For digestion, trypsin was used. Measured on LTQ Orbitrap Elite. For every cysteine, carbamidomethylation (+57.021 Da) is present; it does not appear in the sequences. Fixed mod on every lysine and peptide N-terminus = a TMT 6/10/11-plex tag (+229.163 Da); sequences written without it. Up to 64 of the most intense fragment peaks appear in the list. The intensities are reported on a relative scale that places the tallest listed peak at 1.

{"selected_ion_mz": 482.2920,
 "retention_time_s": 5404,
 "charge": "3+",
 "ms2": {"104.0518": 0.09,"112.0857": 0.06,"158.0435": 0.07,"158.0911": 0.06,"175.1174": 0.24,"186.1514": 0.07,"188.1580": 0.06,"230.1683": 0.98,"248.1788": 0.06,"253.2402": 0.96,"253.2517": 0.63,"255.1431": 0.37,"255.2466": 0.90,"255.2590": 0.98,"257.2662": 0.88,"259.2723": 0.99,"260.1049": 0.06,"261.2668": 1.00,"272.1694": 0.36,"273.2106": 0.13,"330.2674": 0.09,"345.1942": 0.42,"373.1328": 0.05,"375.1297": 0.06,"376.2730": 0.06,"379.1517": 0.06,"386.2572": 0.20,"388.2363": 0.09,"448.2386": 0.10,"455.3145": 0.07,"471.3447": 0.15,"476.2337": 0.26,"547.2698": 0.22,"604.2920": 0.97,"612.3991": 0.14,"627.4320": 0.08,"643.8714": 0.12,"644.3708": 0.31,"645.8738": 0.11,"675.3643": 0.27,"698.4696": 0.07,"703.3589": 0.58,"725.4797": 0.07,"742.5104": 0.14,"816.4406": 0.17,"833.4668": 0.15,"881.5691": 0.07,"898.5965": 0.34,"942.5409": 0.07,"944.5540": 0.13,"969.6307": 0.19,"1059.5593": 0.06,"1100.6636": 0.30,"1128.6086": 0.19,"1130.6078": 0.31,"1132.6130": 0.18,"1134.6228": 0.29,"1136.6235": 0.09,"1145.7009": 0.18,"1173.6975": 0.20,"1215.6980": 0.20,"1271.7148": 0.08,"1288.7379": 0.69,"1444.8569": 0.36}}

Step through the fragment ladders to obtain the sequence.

The precursor's neutral mass is 1443.854 Da, given m/z 482.2920 and charge 3+.

y series, read from the C-terminus, beginning at water plus a proton (19.018):
y1 175.1174: +156.0996 = R
y2 272.1694: +97.0520 = P
y4 742.5104: +470.3410 = a gap that could be K(+229.16) + L/I
y? 898.5965: +156.0861 = a gap that could be R, or G + V
y? 969.6307: +71.0342 = A
y? 1100.6636: +131.0329 = M
Going from the last y ion to the whole peptide (MH+): 344.20 = D with the terminal +229.16

b ladder from the N-terminus, baseline proton = 1.007:
b1 345.1942: +344.1869 = D with the terminal +229.16
b2 476.2337: +131.0395 = M
b3 547.2698: +71.0361 = A
b4 604.2920: +57.0222 = G
b5 703.3589: +99.0669 = V
b6 816.4406: +113.0817 = L/I
b7 1173.6975: +357.2569 = K(+229.16)
Going from the last b ion to the whole peptide (MH+ minus water): 253.15 = a gap that could be P + R

The peptide comes out as DMAGVLKPR, calculated mass 1443.864 Da. These steps cannot tell L from I.

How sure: 99%
Peak labels:
104.05,M immonium
112.09,R-NH3 immonium
158.09,y(1)-NH3+
175.12,y(1)+
230.17,whole tag
255.14,y(2)-NH3+
260.10,int(MAG)
272.17,y(2)+
345.19,b(1)+
448.24,a(2)+
476.23,b(2)+
547.27,b(3)+
604.29,b(4)+
612.40,y(3)-NH3+
627.43,int(GVLK)
675.36,a(5)+
703.36,b(5)+
725.48,y(4)-NH3+
742.51,y(4)+
816.44,b(6)+
881.57,y(6)-NH3+
898.60,y(6)+
969.63,y(7)+
1100.66,y(8)+
1145.70,a(7)+
1173.70,b(7)+
1444.86,p+